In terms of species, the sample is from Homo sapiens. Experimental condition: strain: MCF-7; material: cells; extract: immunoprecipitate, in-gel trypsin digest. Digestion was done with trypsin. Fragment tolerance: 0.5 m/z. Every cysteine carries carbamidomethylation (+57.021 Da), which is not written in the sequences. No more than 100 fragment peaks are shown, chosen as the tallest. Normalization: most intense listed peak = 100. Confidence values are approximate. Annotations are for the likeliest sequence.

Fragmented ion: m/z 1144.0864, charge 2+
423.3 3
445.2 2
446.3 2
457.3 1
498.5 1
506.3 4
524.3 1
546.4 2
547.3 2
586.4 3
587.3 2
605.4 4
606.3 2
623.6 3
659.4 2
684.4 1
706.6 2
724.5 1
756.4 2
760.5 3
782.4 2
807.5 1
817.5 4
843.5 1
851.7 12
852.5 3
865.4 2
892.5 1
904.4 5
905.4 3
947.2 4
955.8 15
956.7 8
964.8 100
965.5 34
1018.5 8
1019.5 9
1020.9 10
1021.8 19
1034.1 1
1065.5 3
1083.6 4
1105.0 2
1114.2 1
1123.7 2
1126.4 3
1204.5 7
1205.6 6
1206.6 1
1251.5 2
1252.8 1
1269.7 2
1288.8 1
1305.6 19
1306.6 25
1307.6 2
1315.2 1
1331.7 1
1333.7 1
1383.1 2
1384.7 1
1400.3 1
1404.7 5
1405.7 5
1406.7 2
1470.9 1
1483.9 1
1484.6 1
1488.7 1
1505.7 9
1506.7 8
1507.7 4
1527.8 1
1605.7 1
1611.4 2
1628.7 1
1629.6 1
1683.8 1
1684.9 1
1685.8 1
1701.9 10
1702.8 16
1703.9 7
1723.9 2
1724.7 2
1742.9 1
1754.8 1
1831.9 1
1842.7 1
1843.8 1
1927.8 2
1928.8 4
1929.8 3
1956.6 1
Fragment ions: 445.2 (y(4)), 546.4 (y(5) +T), 659.4 (y(6) +L), 760.5 (y(7) +T), 817.5 (y(8) +G), 904.4 (y(9) +S), 1018.5 (y(10) +N), 1204.5 (y(11) +W), 1305.6 (y(12) +T), 1404.7 (y(13) +V), 1505.7 (y(14) +T), 1701.9 (y(16) +PV), 851.7 (y(16)(2+)), 1927.8 (y(18) +PE), 964.8 (y(18)(2+)), 1020.9 (y(19)(2+) +L), 586.4 (b(5)), 1083.6 (b(10)), 1269.7 (b(11) +W), 865.4 (b(8)-H2O), 965.5 (b(9)-NH3), 1065.5 (b(10)-H2O), 1251.5 (b(11)-H2O), 1723.9 (b(16)-H2O), 905.4 (y(9)+i), 1205.6 (y(11)+i), 1405.7 (y(13)+i), 1506.7 (y(14)+i), 1724.7 (b(16)-H2O+i)
Best candidate: [Delta:H(2)C(2)]-GYLPEPVTVTWNSGTLTNGVR (fairly high, 85%)
Modified residues: an acetaldehyde adduct on the N-terminus; Theoretical neutral mass: 2286.1644 Da; Error: -2.7 ppm; Matched intensity: 58%; Bond coverage: 14 of 20; Measured neutral mass: 2286.158 Da; Order taken from the database: G1-Y2, P4-E5, P6-V7, N18-R21